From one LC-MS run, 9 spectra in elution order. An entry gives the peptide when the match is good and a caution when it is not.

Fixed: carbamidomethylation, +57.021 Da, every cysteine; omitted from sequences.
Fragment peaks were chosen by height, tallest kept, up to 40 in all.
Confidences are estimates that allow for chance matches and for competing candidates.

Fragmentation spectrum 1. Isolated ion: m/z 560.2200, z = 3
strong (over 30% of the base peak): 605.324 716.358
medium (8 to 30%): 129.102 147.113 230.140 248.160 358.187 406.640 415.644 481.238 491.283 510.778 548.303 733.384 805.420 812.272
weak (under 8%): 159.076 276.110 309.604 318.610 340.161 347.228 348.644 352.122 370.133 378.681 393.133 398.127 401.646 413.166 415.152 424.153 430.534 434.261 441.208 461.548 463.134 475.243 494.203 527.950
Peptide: ASS(+79.97)HSS(+79.97)QTQGGGSVTK (very low, 35%); else ASS(+79.97)HS(+79.97)SQTQGGGSVTK (very low, 25%); else ASSHS(+79.97)S(+79.97)QTQGGGSVTK (very low, 15%); else AS(+79.97)SHSS(+79.97)QTQGGGSVTK (very low, 10%)
Precursor neutral mass: 1677.638 Da
Identified fragments, assuming the first:
129.10 y1-H2O
147.11 y1
159.08 b2
248.16 y2
347.23 y3
358.19 y8-H2O 2+
434.26 y4
463.13 b4
491.28 y5
548.30 y6
605.32 y7
716.36 y8-NH3
733.38 y8

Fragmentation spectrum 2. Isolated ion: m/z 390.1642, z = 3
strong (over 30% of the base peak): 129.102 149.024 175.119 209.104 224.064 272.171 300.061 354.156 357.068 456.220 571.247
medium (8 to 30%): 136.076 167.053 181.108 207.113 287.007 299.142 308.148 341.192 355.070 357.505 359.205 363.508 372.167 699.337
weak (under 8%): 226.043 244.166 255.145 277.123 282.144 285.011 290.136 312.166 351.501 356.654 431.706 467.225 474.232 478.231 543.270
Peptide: HAYKDDS(+79.97)PR (high, 99%)
Elemental formula: C46H70N15O19P | Calculated mass: 1167.4710 Da | Error: -0.2 ppm | Precursor neutral mass: 1167.471 Da
Identified fragments:
136.08 imm(Y)
175.12 y1
181.11 a2
209.10 b2
255.15 y2-NH3
272.17 y2
299.14 b5-H2O 2+
308.15 b5 2+
341.19 y3-H3PO4
354.16 b3-H2O
356.65 b6-H2O 2+
357.51 prec-H3PO4 3+
372.17 b3
431.71 y7-H3PO4 2+
456.22 y4-H3PO4
467.23 y8-H3PO4 2+
478.23 internal AYKD
571.25 y5-H3PO4
699.34 y6-H3PO4

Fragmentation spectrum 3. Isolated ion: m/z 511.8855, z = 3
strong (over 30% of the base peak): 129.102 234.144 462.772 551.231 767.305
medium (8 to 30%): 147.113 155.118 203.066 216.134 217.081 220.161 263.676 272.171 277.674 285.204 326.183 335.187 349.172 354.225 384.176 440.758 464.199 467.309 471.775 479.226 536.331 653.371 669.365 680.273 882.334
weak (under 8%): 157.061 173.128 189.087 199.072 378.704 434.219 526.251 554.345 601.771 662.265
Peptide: RKS(+79.97)LSDSESDDSK (fairly high, 95%)
Elemental formula: C56H97N18O30P | Calculated mass: 1532.6356 Da | Error: -0.6 ppm | Precursor neutral mass: 1532.635 Da
Identified fragments:
129.10 y1-H2O
147.11 y1
189.09 internal SE-CO
199.07 internal SE-H2O
203.07 internal SD
216.13 y2-H2O
217.08 internal SE
234.14 y2
277.67 b5-H3PO4 2+
285.20 b2
335.19 b6-H3PO4 2+
349.17 y3
354.23 b3-H3PO4
378.70 b7-H3PO4 2+
384.18 b6 2+
464.20 y4
467.31 b4-H3PO4
479.23 prec-H3PO4 3+
551.23 y5
554.35 b5-H3PO4
601.77 b11-H3PO4 2+
662.27 y6-H2O
669.37 b6-H3PO4
680.27 y6
767.31 y7
882.33 y8

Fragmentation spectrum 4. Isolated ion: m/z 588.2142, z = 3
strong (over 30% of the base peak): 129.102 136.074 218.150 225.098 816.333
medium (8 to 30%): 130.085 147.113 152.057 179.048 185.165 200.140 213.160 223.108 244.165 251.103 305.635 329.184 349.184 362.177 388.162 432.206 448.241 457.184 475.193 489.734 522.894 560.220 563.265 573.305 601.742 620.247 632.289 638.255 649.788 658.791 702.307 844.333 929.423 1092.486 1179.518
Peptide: YSHSYLS(+79.97)DS(+79.97)DTEAK (high, 98%)
Elemental formula: C68H101N17O34P2 | Calculated mass: 1761.6172 Da | Error: +2.0 ppm | Precursor neutral mass: 1761.621 Da
Identified fragments:
129.10 y1-H2O
130.09 y1-NH3
136.07 imm(Y)
147.11 y1
200.14 y2-H2O
218.15 y2
223.11 a2
225.10 internal SH
251.10 b2
329.18 y3-H2O
388.16 b3
448.24 y4
457.18 b4-H2O
475.19 b4
563.27 y5
620.25 b5-H2O
632.29 y6-H3PO4
638.26 b5

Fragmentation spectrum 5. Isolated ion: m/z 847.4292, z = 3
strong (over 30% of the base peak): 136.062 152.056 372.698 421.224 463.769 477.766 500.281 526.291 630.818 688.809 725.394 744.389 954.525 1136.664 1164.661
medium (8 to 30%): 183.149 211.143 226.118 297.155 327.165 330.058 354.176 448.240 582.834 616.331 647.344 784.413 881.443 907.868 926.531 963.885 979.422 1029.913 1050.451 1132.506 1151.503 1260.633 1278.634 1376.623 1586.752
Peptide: RPGHPAQPLPLPQTASS(+79.97)PQPQQK (medium, 80%); else RPGHPAQPLPLPQTAS(+79.97)SPQPQQK (very low, 20%)
Precursor neutral mass: 2539.266 Da
Identified fragments, assuming the first:
183.15 internal PL-CO
211.14 internal PL
226.12 internal QP
297.16 internal PAQ
327.17 internal PQT
354.18 internal QPQ
372.70 b7 2+
421.22 b8 2+
448.24 b4
477.77 b9 2+
500.28 y4
526.29 b10 2+
582.83 b11 2+
616.33 b6
688.81 y12 2+
725.39 y6
744.39 b7
881.44 y8-H3PO4
926.53 a9
954.53 b9
979.42 y8
1050.45 y9
1136.66 a11
1151.50 y10
1164.66 b11
1278.63 y12-H3PO4
1376.62 y12
1586.75 y14

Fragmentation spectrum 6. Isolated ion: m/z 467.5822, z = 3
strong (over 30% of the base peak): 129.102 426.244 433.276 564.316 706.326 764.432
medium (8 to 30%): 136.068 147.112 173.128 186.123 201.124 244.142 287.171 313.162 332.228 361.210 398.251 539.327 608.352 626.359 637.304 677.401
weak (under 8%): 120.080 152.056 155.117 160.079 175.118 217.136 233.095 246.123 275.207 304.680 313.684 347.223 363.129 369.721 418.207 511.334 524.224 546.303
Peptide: RSS(+79.97)LLSLMTGKK (high, 98%)
Elemental formula: C56H106N17O20PS | Calculated mass: 1399.7258 Da | Error: -0.8 ppm | Precursor neutral mass: 1399.725 Da
Identified fragments:
129.10 y1-H2O
147.11 y1
173.13 internal LS-CO
186.12 internal GK
201.12 internal LS
233.10 internal MT
244.14 b2
275.21 y2
287.17 internal TGK
313.16 b3-H3PO4
313.68 b6-H3PO4 2+
332.23 y3
426.24 b4-H3PO4
433.28 y4
524.22 b4
539.33 b5-H3PO4
546.30 y5-H2O
564.32 y5
626.36 b6-H3PO4
637.30 b5
677.40 y6
706.33 b6-H2O
764.43 y7

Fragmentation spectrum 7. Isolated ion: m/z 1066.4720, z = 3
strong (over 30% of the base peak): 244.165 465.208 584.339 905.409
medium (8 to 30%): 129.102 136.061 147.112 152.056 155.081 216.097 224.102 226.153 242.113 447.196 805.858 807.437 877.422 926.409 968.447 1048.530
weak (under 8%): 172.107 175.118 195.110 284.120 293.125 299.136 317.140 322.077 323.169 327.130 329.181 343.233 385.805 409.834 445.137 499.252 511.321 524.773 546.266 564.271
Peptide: TNLTSQSSTTNLPGSPGS(+79.97)PGSPGSPGS(+79.97)PGSVPK (low, 45%); else TNLTSQSSTTNLPGSPGSPGS(+79.97)PGSPGS(+79.97)PGSVPK (very low, 35%); else TNLTSQSSTTNLPGS(+79.97)PGSPGSPGSPGS(+79.97)PGSVPK (very low, 5%)
Precursor neutral mass: 3196.394 Da
Identified fragments, assuming the first:
129.10 y1-H2O
147.11 y1
155.08 internal PG
216.10 b2
224.10 internal PGS-H2O
226.15 y2-H2O
242.11 internal PGS
244.17 y2
299.14 internal GSPG
322.08 internal PGS(+79.97)
329.18 b3
343.23 y3
499.25 b5-H2O
524.77 y12-H3PO4 2+
584.34 y6
805.86 y18-H3PO4 2+
807.44 y9-H3PO4
905.41 y9
926.41 y21-H3PO4 2+
1048.53 y12-H3PO4

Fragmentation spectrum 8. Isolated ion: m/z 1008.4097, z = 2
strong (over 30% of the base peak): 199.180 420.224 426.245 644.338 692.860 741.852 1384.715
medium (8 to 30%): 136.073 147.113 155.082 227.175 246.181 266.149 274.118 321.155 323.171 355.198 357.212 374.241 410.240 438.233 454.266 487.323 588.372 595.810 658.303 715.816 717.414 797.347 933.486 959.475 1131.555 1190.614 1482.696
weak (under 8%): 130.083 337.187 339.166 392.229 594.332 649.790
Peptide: IIYDS(+79.97)DS(+79.97)ESEETLQVK (medium, 75%); else IIY(+79.97)DSDS(+79.97)ESEETLQVK (very low, 15%)
Precursor neutral mass: 2014.805 Da
Identified fragments, assuming the first:
136.07 imm(Y)
147.11 y1
199.18 a2
227.18 b2
246.18 y2
357.21 y3-NH3
374.24 y3
487.32 y4
588.37 y5
717.41 y6
933.49 y8
1131.56 y10-H3PO4

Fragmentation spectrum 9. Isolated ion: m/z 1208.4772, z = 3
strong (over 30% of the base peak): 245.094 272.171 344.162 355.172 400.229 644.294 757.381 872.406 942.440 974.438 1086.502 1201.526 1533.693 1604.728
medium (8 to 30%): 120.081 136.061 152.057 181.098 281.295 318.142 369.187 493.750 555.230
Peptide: AAQQDS(+79.97)DS(+79.97)DGEALGGNPM(+15.99)VAGFQDDVDLEDQPR (fairly high, 90%)
Elemental formula: C140H217N41O66P2S | Calculated mass: 3622.4080 Da | Error: +0.5 ppm | Precursor neutral mass: 3622.410 Da
Identified fragments:
120.08 imm(F)
245.09 internal PM(+15.99)
272.17 y2
344.16 internal PM(+15.99)V
400.23 y3
644.29 y5
757.38 y6
872.41 y7
942.44 y17-CH4SO 2+
974.44 y17 2+
1086.50 y9
1201.53 y10

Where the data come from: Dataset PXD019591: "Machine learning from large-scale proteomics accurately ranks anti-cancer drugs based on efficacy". organism=Homo sapiens. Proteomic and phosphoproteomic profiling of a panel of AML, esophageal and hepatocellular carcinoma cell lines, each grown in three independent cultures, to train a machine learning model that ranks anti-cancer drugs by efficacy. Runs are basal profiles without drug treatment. Recorded for this sample: material: cancer cell line. Cleavage enzyme: trypsin. Spectra from Q Exactive Plus.